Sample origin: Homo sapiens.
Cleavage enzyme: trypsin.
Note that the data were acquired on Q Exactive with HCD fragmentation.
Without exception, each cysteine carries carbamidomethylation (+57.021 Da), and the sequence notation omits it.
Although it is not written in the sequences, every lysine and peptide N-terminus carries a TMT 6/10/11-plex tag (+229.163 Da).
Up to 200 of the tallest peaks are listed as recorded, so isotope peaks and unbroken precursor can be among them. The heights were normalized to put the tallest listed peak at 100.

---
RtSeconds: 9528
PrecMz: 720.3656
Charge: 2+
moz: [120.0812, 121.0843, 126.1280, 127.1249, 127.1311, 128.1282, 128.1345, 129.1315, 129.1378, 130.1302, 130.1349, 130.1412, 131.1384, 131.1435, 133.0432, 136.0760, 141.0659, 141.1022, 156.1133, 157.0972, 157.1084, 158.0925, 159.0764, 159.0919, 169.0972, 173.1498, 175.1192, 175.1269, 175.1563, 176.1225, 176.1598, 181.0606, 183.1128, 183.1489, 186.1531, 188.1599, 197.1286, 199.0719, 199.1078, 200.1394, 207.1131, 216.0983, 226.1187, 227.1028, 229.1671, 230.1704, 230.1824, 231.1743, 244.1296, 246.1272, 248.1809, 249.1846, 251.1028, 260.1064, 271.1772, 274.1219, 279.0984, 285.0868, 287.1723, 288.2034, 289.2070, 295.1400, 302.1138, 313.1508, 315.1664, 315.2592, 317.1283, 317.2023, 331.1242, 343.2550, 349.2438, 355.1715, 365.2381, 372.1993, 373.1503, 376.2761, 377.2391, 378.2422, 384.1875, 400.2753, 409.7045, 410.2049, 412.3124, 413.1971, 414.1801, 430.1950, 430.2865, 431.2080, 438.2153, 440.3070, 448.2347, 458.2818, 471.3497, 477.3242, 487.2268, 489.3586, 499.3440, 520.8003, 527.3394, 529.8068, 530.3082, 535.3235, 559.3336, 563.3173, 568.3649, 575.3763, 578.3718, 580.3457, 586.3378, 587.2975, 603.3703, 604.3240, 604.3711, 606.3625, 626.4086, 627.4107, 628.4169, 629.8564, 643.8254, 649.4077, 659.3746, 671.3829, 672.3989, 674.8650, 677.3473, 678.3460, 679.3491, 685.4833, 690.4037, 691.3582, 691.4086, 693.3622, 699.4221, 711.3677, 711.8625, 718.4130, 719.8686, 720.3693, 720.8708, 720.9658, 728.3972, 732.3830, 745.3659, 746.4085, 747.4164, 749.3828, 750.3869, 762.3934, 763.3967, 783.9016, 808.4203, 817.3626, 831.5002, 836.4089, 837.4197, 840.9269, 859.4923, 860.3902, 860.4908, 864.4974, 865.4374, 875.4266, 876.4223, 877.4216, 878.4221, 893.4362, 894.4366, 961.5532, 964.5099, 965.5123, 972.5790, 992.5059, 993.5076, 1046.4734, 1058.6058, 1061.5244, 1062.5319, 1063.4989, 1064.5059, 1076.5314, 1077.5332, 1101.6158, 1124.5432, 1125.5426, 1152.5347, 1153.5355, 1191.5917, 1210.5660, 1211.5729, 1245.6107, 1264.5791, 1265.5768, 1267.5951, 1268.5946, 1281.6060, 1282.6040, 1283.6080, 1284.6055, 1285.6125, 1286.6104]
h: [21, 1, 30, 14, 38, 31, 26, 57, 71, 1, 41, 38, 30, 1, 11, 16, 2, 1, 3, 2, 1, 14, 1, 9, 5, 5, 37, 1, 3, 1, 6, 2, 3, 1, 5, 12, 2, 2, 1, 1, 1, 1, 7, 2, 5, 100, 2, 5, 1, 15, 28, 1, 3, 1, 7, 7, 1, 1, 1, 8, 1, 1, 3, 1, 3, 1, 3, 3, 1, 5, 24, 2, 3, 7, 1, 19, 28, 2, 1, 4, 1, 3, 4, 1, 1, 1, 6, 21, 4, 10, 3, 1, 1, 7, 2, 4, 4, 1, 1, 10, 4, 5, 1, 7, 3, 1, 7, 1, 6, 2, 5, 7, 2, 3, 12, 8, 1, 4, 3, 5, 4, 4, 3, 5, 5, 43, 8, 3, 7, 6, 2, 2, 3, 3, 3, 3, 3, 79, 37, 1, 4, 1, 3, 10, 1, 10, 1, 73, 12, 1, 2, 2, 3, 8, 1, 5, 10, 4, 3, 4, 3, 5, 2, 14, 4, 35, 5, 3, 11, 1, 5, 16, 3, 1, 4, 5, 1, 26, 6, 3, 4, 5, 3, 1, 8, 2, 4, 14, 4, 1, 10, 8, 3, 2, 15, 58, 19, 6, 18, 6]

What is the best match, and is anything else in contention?
FWDASGVCLR, very strong

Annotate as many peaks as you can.
175.1192: y1
288.2034: y2
448.2347: y3
604.3240: y5
691.3582: y6
762.3934: y7
877.4216: y8
1063.4989: y9
377.2391: b1
563.3173: b2
678.3460: b3
749.3828: b4
836.4089: b5
893.4362: b6
992.5059: b7
1152.5347: b8
157.1084: y1-H2O
158.0925: y1-NH3
271.1772: y2-NH3
431.2080: y3-NH3
587.2975: y5-NH3
745.3659: y7-NH3
860.3902: y8-NH3
1046.4734: y9-NH3
875.4266: b6-H2O
349.2438: a1
535.3235: a2
808.4203: a5
865.4374: a6
964.5099: a7
1124.5432: a8
711.3677: parent-H2O^2+
711.8625: parent-NH3^2+
720.3693: parent^2+
141.0659: int(AS-H2O)
157.0972: int(GV)
159.0764: int(AS)
216.0983: int(ASG)
226.1187: int(SGV-H2O)
244.1296: int(SGV)
246.1272: int(CL-CO)
260.1064: int(VC)
274.1219: int(CL)
302.1138: int(WD)
315.1664: int(ASGV)
317.1283: int(GVC)
331.1242: int(DASG)
373.1503: int(WDA)
120.0812: F immonium
133.0432: C(cam) immonium
159.0919: W immonium
230.1704: cleaved tag
126.1280: tag reporter
127.1249: tag reporter
127.1311: tag reporter
128.1282: tag reporter
128.1345: tag reporter
129.1315: tag reporter
129.1378: tag reporter
130.1302: tag reporter
130.1349: tag reporter
130.1412: tag reporter
131.1384: tag reporter
131.1435: tag reporter
121.0843: F immonium isotope
176.1225: y1 isotope
231.1743: cleaved tag isotope
289.2070: y2 isotope
378.2422: b1 isotope
679.3491: b3 isotope
720.8708: parent^2+ isotope
750.3869: b4 isotope
763.3967: y7 isotope
837.4197: b5 isotope
876.4223: b6-H2O isotope
878.4221: y8 isotope
894.4366: b6 isotope
965.5123: a7 isotope
993.5076: b7 isotope
1064.5059: y9 isotope
1125.5426: a8 isotope
1153.5355: b8 isotope

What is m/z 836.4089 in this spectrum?
It is b5 at m/z 836.4089: the first 5 residues (FWDAS), charge 1+.

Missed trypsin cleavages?
None present.